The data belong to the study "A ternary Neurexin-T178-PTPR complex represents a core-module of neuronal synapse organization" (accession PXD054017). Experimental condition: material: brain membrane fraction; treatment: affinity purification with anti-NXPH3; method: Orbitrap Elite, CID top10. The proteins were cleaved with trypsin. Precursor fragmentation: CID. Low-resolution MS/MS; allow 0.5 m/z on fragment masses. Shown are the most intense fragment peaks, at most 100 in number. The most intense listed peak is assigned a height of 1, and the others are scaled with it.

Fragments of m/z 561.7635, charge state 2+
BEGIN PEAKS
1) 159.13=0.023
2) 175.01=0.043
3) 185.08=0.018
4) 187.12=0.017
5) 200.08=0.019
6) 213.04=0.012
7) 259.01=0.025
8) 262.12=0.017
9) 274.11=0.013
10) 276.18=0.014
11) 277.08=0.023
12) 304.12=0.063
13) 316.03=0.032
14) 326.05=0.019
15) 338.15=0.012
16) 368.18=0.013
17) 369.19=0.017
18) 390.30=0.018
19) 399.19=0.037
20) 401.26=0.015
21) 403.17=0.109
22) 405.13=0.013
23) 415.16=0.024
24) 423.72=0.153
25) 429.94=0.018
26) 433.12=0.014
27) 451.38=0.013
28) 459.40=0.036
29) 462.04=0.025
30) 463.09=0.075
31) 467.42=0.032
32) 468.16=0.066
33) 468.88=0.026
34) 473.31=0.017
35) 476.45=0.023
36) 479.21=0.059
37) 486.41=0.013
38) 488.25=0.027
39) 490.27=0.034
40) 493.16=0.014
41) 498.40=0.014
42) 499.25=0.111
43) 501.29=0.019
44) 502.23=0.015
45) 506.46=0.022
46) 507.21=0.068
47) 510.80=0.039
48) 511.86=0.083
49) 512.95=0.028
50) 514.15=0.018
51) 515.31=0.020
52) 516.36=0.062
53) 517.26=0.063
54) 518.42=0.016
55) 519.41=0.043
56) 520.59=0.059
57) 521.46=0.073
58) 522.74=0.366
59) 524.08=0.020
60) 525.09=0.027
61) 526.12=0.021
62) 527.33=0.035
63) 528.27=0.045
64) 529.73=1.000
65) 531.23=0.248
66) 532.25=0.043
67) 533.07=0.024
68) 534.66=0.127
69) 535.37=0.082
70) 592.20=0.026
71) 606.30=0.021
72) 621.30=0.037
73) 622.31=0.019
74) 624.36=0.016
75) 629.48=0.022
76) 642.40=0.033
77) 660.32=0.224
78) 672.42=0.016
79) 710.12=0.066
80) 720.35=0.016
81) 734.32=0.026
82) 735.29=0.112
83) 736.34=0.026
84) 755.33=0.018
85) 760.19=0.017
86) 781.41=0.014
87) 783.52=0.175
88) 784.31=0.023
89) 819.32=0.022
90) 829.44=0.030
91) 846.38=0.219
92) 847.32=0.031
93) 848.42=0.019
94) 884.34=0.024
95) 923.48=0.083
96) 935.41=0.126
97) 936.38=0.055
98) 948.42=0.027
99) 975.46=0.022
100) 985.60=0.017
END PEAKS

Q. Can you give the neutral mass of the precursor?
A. 1121.512 Da, calculated as (m/z − 1.00728) × 2.

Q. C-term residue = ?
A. Arginine, R.

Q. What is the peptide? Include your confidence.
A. M(ox)EWEKVER
Estimated confidence: confident, 99%

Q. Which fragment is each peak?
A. 531.23: y4; 660.32: y5; 846.38: y6; 423.72: y6++; 403.17: y3; 463.09: b3; 304.12: y2; 175.01: y1; 532.25: y4 13C; 642.40: y5-H2O; 847.32: y6 13C; 829.44: y6-NH3; 948.42: b7; 592.20: b4; 259.01: b2-H2O; 159.13: imm(W); 277.08: b2; 975.46: y7; 819.32: b6

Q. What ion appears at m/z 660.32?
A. Ion: y5. m/z: 660.32. Corresponds to the last 5 residues (EKVER), charge 1+.

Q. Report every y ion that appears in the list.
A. y1, y2, y3, y4, y5, y6 and y7.

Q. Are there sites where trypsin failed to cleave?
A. Count: 1. Location: after K5.

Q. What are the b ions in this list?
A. b2, b3, b4, b6 and b7.